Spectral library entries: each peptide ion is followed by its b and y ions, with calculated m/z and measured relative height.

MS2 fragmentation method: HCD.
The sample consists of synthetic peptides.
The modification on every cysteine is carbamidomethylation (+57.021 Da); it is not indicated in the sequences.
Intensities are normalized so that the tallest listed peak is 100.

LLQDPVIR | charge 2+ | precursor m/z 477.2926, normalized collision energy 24
175.119	7	y1
227.175	43	b2
242.666	5	y4^2
288.203	4	y2
355.234	4	b3
364.208	23	y6^2
387.271	1	y3
420.751	17	y7^2
470.261	8	b4
484.324	49	y4
599.351	38	y5
666.382	1	b6
727.410	100	y6
779.466	1	b7
840.494	8	y7

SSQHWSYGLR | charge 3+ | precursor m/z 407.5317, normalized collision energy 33
175.071	15	b2
175.119	73	y1
288.203	12	y2
345.224	89	y3
391.203	6	y6^2
440.189	7	b4
459.733	65	y7^2
508.288	61	y4
567.278	19	y9^2
595.320	100	y5
713.300	8	b6
781.399	98	y6
918.458	20	y7

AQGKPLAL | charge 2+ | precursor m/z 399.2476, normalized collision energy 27
132.102	49	y1
200.103	42	b2
203.139	21	y2
257.124	2	b3
298.182	4	b6^2
333.700	2	b7^2
363.729	7	y7^2
413.276	70	y4
482.272	3	b5
541.371	4	y5
595.356	15	b6
598.392	100	y6
666.393	23	b7
726.451	2	y7

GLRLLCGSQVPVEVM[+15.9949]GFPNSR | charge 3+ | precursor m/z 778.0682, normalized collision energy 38
171.113	5	b2
175.119	24	y1
237.127	2	y4^2
262.151	11	y2
327.214	20	b3
357.210	3	b6^2
376.194	5	y3
385.721	6	b7^2
412.690	2	y7^2
429.237	7	b8^2
440.298	9	b4
473.247	100	y4
493.266	3	b9^2
542.800	4	b10^2
553.382	33	b5
620.315	17	y5
624.806	3	y11^2
674.340	2	y12^2
677.337	80	y6
713.413	22	b6
770.434	22	b7
824.372	20	y7
857.466	31	b8
923.440	17	y8
985.525	92	b9
1052.483	16	y9
1084.593	37	b10
1151.551	6	y10
1248.604	19	y11
1280.714	2	b12
1409.757	6	b13

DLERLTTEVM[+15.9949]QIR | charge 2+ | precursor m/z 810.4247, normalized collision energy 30
175.119	24	y1
229.118	2	b2
514.262	11	b4
631.848	24	y10^2
662.365	15	y5
752.911	100	y12^2
892.456	4	y7
958.484	19	b8
993.503	13	y8
1057.552	6	b9
1106.587	11	y9
1445.730	4	b12

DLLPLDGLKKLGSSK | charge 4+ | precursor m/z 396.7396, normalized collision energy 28
147.113	2	y1
229.118	16	b2
234.145	1	y2
246.145	1	y5^2
306.531	2	y9^3
310.192	2	y6^2
321.177	1	y3
342.202	1	b3
344.873	1	y10^3
374.240	1	y7^2
378.198	3	y4
382.568	1	y11^3
414.919	100	y12^3
430.782	1	y8^2
439.255	1	b4
452.613	15	y13^3
459.293	5	y9^2
491.282	4	y5
516.806	12	y10^2
573.348	19	y11^2
619.377	3	y6
621.874	34	y12^2
747.472	1	y7
917.578	1	y9
1032.605	1	y10

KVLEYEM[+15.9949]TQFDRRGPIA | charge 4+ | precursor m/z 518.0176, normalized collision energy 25
203.139	5	y2
228.171	6	b2
335.211	11	y6^2
341.255	15	b3
357.213	3	y4
381.705	5	b6^2
436.556	7	y11^3
455.223	3	b7^2
466.259	12	y8^2
470.297	47	b4
479.570	4	y12^3
530.288	26	y9^2
533.924	17	y13^3
580.812	76	y10^2
633.361	41	b5
654.330	100	y11^2
660.672	7	b16^3
718.851	27	y12^2
762.403	15	b6
800.383	9	y13^2

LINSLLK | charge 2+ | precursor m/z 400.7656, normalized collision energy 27
147.113	6	y1
227.175	13	b2
260.197	12	y2
341.218	1	b3
344.224	1	y6^2
373.281	4	y3
428.250	8	b4
460.313	7	y4
541.334	1	b5
574.356	100	y5
687.440	36	y6

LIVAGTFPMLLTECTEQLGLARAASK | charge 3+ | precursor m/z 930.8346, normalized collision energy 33
147.113	4	y1
227.175	100	b2
234.145	4	y2
326.244	28	b3
376.219	39	y4
397.281	6	b4
454.302	4	b5
532.320	5	y5
603.357	10	y6
702.867	3	y13^2
767.388	6	y14^2
773.463	20	y8
817.912	10	y15^2
874.454	12	y16^2
886.547	10	y9
930.996	18	y17^2
996.516	4	y18^2
1014.605	10	y10
1045.043	80	y19^2
1118.577	21	y20^2
1169.101	5	y21^2
1197.611	17	y22^2
1233.130	17	y23^2
1244.696	8	y12
1282.664	15	y24^2
1404.726	11	y13
1533.769	15	y14
1634.817	24	y15
1747.901	14	y16

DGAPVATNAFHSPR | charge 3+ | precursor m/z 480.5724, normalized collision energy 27
173.056	47	b2
175.119	1	y1
244.093	19	b3
248.635	3	y4^2
272.172	4	y2
322.169	1	y5^2
341.146	1	b4
357.688	1	y6^2
359.204	10	y3
414.709	3	y7^2
440.214	1	b5
465.233	10	y8^2
496.263	11	y4
500.752	57	y9^2
511.251	1	b6
550.286	26	y10^2
598.812	100	y11^2
634.331	2	y12^2
643.331	6	y5
662.841	1	y13^2
714.368	4	y6
828.411	5	y7
929.459	5	y8
1000.496	10	y9
1099.564	1	y10

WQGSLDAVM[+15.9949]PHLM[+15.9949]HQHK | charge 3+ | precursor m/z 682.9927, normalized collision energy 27
284.172	5	y2
315.145	27	b2
522.264	4	y8^2
595.781	8	y9^2
680.834	17	y11^2
738.348	19	y12^2
794.890	6	y13^2
838.406	14	y14^2
866.917	100	y15^2
930.946	7	y16^2
1043.520	12	y8

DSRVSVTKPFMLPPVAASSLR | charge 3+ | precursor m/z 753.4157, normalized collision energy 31
175.119	9	y1
203.066	1	b2
288.203	2	y2
359.167	4	b3
400.735	10	y8^2
449.261	60	y9^2
462.267	2	y4
485.769	3	b9^2
533.304	2	y5
604.341	14	y6
624.824	3	b11^2
644.336	8	b6
681.366	7	b12^2
703.410	3	y7
745.384	12	b7
800.462	30	y8
873.479	20	b8
897.515	100	y9
1010.599	10	y10
1117.600	4	b10
1141.640	8	y11
1248.641	3	b11
1288.708	3	y12
1361.725	13	b12
1385.761	3	y13

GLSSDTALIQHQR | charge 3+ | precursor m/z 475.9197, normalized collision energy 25
171.113	11	b2
175.119	1	y1
220.622	1	y3^2
258.145	2	b3
284.651	1	y4^2
303.178	2	y2
341.193	1	y5^2
397.735	2	y6^2
433.254	2	y7^2
440.236	4	y3
483.778	8	y8^2
541.291	12	y9^2
562.291	1	b11^2
568.295	9	y4
584.807	16	y10^2
628.323	100	y11^2
681.379	7	y5
794.463	5	y6
865.500	3	y7
966.548	1	y8
1081.575	1	y9

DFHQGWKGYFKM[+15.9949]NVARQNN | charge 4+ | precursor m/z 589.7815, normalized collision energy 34
133.061	54	y1
247.104	6	y2
263.103	8	b2
351.188	1	y6^2
375.162	2	y3
386.164	2	b6^2
400.162	47	b3
450.212	3	b7^2
478.722	4	b8^2
481.727	2	y8^2
514.571	2	b12^3
528.220	20	b4
531.263	23	y4
545.775	9	y9^2
560.254	4	b9^2
585.608	1	b14^3
591.295	2	y14^3
602.300	100	y5
610.302	3	y15^3
619.309	8	y10^2
633.788	5	b10^2
652.988	2	y16^3
661.321	4	b16^3
697.836	21	b11^2
698.674	9	y17^3
700.841	4	y11^2
701.369	21	y6
704.007	3	b17^3
729.351	12	y12^2
742.022	3	b18^3
771.321	15	b6
793.399	5	y13^2
815.412	20	y7
962.447	6	y8
1119.501	2	b9
1266.569	1	b10